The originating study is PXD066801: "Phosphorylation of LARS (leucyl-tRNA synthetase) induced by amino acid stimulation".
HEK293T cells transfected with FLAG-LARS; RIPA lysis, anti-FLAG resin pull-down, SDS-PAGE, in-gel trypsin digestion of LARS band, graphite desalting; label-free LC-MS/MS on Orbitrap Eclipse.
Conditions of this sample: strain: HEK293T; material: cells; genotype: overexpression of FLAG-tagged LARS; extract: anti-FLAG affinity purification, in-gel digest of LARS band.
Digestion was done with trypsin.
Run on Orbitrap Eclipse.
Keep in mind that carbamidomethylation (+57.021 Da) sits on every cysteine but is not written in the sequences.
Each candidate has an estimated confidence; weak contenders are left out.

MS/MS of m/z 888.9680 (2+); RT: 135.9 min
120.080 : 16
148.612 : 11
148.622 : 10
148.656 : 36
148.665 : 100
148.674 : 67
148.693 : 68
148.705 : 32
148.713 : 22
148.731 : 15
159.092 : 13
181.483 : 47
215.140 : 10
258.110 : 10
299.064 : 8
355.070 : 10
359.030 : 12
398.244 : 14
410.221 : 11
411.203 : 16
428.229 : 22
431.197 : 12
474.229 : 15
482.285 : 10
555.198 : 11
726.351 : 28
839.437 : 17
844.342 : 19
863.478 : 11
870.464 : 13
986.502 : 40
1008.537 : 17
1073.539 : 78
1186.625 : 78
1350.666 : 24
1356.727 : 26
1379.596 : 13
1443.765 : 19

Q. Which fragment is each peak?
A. 482.285 = y4+, 726.351 = y6+, 839.437 = y7+, 986.502 = y8+, 1073.539 = y9+, 1186.625 = y10+, 1356.727 = y12+, 1443.765 = y13+, 120.080 = Imm-F

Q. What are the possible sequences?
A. VSFSGILSFIEDVAHR
Confidence: almost certain, 99%

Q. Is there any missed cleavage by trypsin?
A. None present.

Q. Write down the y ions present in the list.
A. y4, y6, y7, y8, y9, y10, y12 and y13.